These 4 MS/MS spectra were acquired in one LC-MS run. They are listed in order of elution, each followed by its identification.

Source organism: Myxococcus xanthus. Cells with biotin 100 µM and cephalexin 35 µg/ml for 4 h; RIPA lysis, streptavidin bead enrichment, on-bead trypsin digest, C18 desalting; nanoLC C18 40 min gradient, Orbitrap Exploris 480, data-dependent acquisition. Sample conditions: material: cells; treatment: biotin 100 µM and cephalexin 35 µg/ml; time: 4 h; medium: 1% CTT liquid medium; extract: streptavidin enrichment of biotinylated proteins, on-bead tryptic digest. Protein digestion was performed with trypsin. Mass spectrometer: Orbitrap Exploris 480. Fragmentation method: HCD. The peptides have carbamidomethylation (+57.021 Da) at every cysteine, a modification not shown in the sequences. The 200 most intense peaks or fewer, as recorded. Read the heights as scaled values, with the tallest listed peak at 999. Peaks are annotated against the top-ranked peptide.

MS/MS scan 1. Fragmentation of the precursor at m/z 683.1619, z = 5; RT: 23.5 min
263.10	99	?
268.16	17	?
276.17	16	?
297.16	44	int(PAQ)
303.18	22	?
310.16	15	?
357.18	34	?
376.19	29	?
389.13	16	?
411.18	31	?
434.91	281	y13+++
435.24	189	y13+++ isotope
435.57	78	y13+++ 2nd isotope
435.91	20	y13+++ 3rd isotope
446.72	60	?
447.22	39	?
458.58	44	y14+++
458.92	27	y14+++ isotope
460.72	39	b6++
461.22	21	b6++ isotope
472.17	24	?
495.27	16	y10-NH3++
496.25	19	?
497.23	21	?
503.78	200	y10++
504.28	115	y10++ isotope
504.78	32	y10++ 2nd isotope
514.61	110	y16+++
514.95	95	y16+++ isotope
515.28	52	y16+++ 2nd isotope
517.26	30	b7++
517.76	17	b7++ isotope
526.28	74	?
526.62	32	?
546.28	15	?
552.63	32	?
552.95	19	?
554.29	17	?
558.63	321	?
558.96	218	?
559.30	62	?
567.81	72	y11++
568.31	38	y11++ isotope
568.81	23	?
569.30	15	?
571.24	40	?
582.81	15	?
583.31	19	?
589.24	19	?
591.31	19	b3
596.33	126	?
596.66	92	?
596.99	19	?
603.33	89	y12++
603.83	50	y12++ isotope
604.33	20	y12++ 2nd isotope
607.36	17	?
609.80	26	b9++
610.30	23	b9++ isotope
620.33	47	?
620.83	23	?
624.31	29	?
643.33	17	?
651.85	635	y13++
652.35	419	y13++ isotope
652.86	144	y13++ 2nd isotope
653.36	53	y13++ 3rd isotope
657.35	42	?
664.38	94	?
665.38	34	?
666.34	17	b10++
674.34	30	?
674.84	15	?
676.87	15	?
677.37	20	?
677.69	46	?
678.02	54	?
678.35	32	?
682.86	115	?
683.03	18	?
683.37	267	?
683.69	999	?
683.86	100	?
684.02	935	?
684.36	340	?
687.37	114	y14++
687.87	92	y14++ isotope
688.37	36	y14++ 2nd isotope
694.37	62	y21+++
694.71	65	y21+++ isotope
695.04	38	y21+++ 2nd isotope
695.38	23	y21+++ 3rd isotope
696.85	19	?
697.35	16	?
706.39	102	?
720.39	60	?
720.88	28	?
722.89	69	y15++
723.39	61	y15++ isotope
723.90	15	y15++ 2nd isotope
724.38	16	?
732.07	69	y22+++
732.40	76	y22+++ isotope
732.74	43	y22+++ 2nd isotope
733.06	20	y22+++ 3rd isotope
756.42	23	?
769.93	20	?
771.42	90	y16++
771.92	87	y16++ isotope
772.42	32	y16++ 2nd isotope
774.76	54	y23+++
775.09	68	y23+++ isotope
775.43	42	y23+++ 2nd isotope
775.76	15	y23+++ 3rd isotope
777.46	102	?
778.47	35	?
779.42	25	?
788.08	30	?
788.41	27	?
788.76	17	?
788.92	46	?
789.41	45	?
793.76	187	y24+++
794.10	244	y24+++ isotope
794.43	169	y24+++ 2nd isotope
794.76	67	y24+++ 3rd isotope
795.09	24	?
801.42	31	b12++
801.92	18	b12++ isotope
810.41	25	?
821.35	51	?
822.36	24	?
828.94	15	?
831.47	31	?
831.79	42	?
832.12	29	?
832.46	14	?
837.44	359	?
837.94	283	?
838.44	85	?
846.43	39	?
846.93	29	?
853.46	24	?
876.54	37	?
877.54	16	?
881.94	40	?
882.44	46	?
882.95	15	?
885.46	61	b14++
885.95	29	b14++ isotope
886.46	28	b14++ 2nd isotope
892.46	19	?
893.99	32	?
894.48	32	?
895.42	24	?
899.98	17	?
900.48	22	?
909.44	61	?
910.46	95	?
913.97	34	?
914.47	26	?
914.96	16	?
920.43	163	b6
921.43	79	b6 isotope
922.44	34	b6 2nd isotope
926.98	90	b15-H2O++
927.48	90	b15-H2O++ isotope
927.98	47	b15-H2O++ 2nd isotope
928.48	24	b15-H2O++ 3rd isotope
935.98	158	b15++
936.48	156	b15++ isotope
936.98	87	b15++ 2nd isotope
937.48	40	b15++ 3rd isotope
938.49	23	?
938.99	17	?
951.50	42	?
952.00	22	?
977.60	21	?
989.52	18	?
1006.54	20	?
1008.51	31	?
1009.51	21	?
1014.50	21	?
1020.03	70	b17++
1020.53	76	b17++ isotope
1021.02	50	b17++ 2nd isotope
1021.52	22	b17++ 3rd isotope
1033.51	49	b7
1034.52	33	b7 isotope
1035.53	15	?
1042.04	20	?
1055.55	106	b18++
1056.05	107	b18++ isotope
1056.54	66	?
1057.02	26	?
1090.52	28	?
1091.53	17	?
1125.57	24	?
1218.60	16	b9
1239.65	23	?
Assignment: VHK[Biotin]DDVLGQLNRPATPAAPAQPAGPRPNAAR
Confidence: high
Monoisotopic mass: 3410.7742 Da | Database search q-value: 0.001 | From protein: Dihydrolipoyllysine-residue succinyltransferase component of 2-oxoglutarate dehydrogenase complex (sucB, Q1CZK2) | Observed mass: 3410.773 Da

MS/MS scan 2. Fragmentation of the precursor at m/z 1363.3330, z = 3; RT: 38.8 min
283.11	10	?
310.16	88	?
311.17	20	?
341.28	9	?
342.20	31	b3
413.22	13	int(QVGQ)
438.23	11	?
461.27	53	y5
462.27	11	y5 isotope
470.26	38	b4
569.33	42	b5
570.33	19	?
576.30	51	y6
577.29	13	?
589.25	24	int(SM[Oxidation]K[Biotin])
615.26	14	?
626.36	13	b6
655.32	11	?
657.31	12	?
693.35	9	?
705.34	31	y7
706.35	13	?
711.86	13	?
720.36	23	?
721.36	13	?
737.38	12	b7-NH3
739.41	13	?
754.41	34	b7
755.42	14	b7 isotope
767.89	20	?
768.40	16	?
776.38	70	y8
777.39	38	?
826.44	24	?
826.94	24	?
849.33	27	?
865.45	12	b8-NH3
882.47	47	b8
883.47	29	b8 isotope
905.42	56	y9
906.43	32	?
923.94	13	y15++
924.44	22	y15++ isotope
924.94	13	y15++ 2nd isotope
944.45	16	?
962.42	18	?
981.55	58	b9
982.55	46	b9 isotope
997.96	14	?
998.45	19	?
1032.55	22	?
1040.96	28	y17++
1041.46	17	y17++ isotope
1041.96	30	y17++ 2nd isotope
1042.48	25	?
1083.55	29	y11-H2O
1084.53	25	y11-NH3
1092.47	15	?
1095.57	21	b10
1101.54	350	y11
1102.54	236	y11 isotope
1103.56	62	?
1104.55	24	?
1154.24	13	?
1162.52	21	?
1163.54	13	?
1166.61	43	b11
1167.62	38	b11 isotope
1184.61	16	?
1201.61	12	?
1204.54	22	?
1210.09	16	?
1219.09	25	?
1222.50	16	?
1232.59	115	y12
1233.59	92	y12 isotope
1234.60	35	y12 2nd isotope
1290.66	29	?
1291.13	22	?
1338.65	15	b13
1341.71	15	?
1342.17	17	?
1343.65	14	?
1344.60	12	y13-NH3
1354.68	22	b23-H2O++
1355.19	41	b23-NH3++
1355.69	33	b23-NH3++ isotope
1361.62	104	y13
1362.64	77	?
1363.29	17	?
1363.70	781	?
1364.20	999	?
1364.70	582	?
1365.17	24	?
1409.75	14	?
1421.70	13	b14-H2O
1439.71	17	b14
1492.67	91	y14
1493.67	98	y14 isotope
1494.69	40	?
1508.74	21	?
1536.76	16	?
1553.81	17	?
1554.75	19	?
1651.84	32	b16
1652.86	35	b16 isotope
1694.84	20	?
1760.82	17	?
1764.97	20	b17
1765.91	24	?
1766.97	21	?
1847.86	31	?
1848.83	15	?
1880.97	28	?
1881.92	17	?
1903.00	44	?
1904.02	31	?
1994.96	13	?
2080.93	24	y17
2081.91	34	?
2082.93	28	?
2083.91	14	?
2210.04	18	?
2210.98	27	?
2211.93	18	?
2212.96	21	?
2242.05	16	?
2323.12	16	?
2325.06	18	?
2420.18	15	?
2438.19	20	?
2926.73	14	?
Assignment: IEVQVGQQVNAGDTLVILESM[Oxidation]K[Biotin]MEMPVEAEDGGTVK with an M+1 precursor
Confidence: high
Monoisotopic mass: 4085.9669 Da | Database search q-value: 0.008 | From protein: Acetyl-CoA carboxylase biotin carboxyl carrier protein subunit (BHS09_27985, Q1A7N3) | Observed mass: 4086.977 Da (M+1 peak)

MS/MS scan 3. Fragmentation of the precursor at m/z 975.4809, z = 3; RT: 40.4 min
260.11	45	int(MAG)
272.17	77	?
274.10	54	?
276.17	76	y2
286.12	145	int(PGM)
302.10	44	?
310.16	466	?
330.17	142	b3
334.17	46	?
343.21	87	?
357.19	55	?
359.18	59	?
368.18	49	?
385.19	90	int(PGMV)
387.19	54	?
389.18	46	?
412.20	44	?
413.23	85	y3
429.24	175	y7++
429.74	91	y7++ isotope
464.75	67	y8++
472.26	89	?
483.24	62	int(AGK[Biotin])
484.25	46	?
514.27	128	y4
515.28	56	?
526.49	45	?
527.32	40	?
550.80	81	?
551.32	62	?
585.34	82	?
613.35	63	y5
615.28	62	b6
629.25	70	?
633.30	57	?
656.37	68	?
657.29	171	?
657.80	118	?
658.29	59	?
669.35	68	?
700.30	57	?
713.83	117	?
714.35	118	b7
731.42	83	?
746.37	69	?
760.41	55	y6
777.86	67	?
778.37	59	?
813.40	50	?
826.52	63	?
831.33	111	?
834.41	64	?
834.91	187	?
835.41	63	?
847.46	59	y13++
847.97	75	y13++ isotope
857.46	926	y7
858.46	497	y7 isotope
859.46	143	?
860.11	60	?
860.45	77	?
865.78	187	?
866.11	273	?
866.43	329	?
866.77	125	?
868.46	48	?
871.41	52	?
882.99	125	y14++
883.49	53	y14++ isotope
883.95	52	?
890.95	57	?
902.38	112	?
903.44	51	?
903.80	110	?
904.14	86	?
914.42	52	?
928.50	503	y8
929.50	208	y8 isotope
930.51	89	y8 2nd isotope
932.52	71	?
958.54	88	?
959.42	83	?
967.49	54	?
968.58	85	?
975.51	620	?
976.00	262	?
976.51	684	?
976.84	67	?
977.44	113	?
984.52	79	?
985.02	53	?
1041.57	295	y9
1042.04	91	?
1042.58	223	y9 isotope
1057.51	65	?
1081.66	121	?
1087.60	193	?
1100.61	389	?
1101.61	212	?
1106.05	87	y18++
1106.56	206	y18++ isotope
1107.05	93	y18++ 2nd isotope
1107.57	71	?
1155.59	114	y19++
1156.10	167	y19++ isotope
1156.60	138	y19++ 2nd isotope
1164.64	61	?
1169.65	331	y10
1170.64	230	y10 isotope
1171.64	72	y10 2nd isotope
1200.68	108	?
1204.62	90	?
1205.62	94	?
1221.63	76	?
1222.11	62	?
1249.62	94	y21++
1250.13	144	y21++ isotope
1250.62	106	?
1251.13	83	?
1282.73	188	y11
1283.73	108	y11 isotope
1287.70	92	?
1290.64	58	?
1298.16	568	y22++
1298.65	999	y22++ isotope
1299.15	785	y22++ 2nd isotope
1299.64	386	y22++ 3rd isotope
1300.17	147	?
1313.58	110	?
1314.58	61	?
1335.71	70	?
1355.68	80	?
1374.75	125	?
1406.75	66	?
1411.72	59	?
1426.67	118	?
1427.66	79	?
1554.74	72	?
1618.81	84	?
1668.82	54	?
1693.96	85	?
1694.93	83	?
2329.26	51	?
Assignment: SELPGMVEDAMAGK[Biotin]IQLAPFVTHTR
Confidence: high
Monoisotopic mass: 2923.4394 Da | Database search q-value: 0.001 | From protein: S-(hydroxymethyl)glutathione dehydrogenase (HNV28_04190, A0A7Y4MP69) | Observed mass: 2923.421 Da

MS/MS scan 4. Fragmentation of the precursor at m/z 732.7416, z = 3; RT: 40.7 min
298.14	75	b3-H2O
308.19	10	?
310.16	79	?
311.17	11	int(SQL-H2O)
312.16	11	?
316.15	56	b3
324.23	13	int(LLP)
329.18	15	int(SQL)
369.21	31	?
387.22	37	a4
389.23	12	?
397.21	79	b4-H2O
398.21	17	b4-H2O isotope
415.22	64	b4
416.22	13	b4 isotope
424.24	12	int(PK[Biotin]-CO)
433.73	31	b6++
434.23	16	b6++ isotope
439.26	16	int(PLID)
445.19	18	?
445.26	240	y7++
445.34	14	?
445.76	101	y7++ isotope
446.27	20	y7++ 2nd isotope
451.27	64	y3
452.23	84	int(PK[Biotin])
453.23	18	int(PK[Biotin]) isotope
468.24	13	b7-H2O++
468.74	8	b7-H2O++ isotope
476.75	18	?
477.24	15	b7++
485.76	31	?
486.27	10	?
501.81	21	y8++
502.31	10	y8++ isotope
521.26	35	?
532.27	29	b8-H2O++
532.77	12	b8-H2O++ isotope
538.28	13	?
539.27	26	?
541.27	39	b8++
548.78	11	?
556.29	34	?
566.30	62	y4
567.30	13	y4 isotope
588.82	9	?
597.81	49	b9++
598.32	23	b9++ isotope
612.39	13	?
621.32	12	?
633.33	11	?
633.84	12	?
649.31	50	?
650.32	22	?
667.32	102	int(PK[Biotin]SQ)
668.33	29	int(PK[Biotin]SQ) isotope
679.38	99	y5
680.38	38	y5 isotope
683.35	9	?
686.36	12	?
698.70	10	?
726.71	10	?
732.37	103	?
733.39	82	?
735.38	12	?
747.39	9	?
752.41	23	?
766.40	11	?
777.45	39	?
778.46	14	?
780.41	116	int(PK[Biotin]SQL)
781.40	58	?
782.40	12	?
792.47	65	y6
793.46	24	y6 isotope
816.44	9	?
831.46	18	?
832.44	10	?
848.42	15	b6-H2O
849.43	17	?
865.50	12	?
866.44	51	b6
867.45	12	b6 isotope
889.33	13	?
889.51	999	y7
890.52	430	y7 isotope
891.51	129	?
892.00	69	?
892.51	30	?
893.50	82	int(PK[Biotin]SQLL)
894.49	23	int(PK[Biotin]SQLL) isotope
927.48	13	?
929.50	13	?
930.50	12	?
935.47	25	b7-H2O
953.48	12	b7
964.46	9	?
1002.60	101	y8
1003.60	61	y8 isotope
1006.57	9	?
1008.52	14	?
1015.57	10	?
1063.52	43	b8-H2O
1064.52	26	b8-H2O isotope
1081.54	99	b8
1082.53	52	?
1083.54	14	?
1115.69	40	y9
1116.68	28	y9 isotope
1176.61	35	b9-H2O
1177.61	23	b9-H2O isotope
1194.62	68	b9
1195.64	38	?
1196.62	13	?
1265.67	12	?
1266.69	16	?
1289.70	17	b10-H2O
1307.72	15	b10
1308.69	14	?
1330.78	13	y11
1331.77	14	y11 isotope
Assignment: IDSVPK[Biotin]SQLLPLIDLYR
Confidence: high
Monoisotopic mass: 2195.2024 Da | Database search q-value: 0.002 | From protein: GTPase Era (era, Q1D5X6) | Observed mass: 2195.203 Da